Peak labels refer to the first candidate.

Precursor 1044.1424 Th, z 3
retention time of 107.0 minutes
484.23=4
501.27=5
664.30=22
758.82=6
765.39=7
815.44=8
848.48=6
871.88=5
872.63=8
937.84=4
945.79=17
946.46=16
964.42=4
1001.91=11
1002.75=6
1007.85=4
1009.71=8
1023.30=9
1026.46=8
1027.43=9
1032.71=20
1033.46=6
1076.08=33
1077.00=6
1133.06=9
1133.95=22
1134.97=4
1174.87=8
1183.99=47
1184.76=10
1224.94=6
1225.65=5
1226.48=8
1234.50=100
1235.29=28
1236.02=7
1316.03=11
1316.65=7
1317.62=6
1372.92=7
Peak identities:
484.23 b4-NH3
501.27 b4
664.30 b5
848.48 b7-H2O
945.79 y16++
964.42 b8-NH3
1001.91 y17++
1133.06 y19++
1174.87 y20-H2O++ or b20-H2O++
1183.99 y20++ or b20++
1234.50 y21++
1316.03 y22++
1372.92 y23++
ID: C(pyrocam)NENYTTDFIFNLYSEEGKGIFDSRK [35%]
Observed mass: 3129.405 Da

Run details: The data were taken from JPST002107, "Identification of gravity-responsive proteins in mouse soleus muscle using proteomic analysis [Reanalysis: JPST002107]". The sample originates from Mus musculus. Protease: trypsin. Mass spectrometer used: LTQ Orbitrap Elite. Fragment m/z values are accurate only to about 0.5.